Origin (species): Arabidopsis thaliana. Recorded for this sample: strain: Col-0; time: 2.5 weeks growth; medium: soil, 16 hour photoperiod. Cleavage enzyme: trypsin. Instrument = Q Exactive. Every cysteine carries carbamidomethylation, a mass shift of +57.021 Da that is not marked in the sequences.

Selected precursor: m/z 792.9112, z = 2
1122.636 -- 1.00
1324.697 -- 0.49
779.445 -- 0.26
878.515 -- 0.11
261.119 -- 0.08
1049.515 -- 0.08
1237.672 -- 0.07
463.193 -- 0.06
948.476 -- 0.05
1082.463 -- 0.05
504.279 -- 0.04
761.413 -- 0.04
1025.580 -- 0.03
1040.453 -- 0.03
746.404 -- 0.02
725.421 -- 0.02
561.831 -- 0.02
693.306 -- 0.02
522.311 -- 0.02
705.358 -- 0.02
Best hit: IM(+15.99)SDPFVGSLTFVR
Probability correct: 99%
Mods: oxidation on M2
Calculated monoisotopic mass: 1583.8018 Da
Precursor mass error: +3.8 ppm
Matched intensity: 81%
Backbone bonds with an ion: 7 of 13
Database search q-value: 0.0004
Precursor neutral mass: 1583.808 Da
Order taken from the database: I1-M2, G8-L10, T11-R14
Identified fragments:
463.193  b4
522.311  y4
779.445  y7
878.515  y8
1025.580  y9
1122.636  y10
1237.672  y11
1324.697  y12